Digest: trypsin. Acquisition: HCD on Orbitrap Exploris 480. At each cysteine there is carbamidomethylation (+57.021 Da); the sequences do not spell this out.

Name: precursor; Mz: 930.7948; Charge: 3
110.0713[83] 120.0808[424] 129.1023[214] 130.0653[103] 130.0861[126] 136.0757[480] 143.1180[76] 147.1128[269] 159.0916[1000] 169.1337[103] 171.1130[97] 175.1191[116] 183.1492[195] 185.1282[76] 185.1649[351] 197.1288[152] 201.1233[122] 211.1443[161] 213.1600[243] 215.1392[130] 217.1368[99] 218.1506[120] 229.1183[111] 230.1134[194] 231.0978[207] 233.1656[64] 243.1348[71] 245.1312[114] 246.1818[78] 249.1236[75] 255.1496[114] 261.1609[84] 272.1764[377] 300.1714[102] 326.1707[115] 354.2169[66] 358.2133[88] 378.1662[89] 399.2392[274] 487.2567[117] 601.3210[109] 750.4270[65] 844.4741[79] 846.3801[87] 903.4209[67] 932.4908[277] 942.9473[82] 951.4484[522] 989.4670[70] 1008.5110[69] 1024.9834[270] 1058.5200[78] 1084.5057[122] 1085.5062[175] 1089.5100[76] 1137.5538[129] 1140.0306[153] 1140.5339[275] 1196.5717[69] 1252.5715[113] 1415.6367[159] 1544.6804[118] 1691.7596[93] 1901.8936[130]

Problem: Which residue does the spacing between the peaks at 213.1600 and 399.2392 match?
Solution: Gap: 186.0792 | Match: tryptophan (W) | Residue mass: 186.0793

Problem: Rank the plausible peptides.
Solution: LVWITEFPLFEYDEEENRYVAK
ID confidence: secure
Alternatives: nothing close

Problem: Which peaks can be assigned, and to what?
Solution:
* 120.0808 = Imm-F
* 129.1023 = y(1)-H2O
* 130.0861 = y(1)-NH3
* 136.0757 = Imm-Y
* 143.1180 = int(VA-CO)
* 147.1128 = y(1)
* 159.0916 = Imm-W
* 171.1130 = int(VA)
* 183.1492 = int(PL-CO)
* 185.1649 = a(2)
* 197.1288 = int(IT-H2O)
* 201.1233 = y(2)-NH3
* 211.1443 = int(PL)
* 213.1600 = b(2)
* 215.1392 = int(IT)
* 218.1506 = y(2)
* 231.0978 = int(TE)
* 233.1656 = int(LF-CO)
* 261.1609 = int(LF)
* 272.1764 = int(WI-CO)
* 300.1714 = int(WI)
* 358.2133 = int(FPL)
* 378.1662 = int(TEF)
* 399.2392 = b(3)
* 487.2567 = int(EFPL)
* 750.4270 = y(6)
* 846.3801 = y(13)++
* 951.4484 = y(15)++
* 1008.5110 = y(8)
* 1024.9834 = y(16)++
* 1089.5100 = y(17)++
* 1137.5538 = y(9)
* 1140.0306 = y(18)++
* 1140.5339 = y(18)++ isotope
* 1196.5717 = y(19)++
* 1252.5715 = y(10)
* 1415.6367 = y(11)
* 1544.6804 = y(12)
* 1691.7596 = y(13)
* 1901.8936 = y(15)